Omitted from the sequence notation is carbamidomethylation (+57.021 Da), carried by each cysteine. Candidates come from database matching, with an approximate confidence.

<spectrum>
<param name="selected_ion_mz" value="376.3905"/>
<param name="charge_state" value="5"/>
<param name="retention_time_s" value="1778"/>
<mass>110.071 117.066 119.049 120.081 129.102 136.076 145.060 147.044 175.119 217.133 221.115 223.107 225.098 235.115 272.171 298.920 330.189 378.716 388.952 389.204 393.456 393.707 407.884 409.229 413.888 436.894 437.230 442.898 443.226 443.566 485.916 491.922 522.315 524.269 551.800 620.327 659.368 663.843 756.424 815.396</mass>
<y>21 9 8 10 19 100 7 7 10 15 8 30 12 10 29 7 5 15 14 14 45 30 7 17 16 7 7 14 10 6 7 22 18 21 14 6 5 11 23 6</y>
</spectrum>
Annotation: 175.119: y1+; 272.171: y2+; 409.229: y3+; 522.315: y4+; 659.368: y5+; 330.189: y5++; 756.424: y6+; 378.716: y6++; 551.800: y9++; 620.327: y10++; 413.888: y10+++; 663.843: y11++; 442.898: y11+++; 491.922: y12+++; 524.269: y13+++; 145.060: b2+; 117.066: a2+; 225.098: internal-SH; 110.071: immonium H; 120.081: immonium F; 136.076: immonium Y
Suggested sequence: GSYPFSHSMKPHLHPR
Assignment confidence: 0.99
Also possible: -
Matched intensity: 60%
Species: Homo sapiens
Observed mass: 1876.916 Da
Order taken from the database: G1-S2, S8-K10

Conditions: Species sampled: Homo sapiens. Cleaved with trypsin. Fragmentation type: HCD.